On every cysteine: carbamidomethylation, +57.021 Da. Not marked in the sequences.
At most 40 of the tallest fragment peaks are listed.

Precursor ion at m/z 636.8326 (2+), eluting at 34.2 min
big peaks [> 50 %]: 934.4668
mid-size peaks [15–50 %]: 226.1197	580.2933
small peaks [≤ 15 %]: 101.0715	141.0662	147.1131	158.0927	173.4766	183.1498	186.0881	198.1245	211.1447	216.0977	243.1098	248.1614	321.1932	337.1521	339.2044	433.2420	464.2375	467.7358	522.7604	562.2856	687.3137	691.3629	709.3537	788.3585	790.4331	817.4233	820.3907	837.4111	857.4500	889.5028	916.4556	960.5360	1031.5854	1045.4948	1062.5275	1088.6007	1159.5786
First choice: LPQPQFEGQTK
Confidence in the match: near certain
Not ruled out: none in contention
PTMs: none
Intensity explained: 76%
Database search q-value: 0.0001
Source protein: DNA gyrase subunit B (gyrB, Q72G57)
Species: Nitratidesulfovibrio vulgaris
Neutral mass: 1271.651 Da
Order not fixed by the main ion series: G8-Q9
Fragment ions: {"147.11": "y1+", "248.16": "y2+", "433.24": "y4+", "562.29": "y5+", "709.35": "y6+", "837.41": "y7+", "934.47": "y8+", "467.74": "y8++", "1062.53": "y9+", "1159.58": "y10+", "580.29": "y10++", "211.14": "b2+", "339.20": "b3+", "820.39": "y7-NH3+", "916.46": "y8-H2O+", "1045.49": "y9-NH3+", "522.76": "y9-H2O++", "321.19": "b3-H2O+", "183.15": "a2+", "198.12": "internal PQ-CO", "226.12": "internal PQ", "687.31": "internal PQFEGQ", "101.07": "Q immonium"}
Likely co-fragmented peptide: NAGAAVVNISTEK (2+, m/z 637.34): b2+ 186.09, b3+ 243.11, y4+ 464.24, y6+ 691.36, y7+ 790.43, y8+ 889.50, y9+ 960.54, y11+ 1088.60

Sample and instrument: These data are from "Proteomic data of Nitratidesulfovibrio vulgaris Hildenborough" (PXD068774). The sample was sourced from Nitratidesulfovibrio vulgaris str. Hildenborough. Sample details: strain: Hildenborough DSM 644; material: whole cell pellet; treatment: no sulfamethoxazole; dose: 0 µM; medium: hydrogen, acetate, sulfate; time: day 31, late stationary phase; extract: tryptic digest of crude extract. Proteolysis: trypsin. Recorded with HCD fragmentation (instrument: Orbitrap Fusion).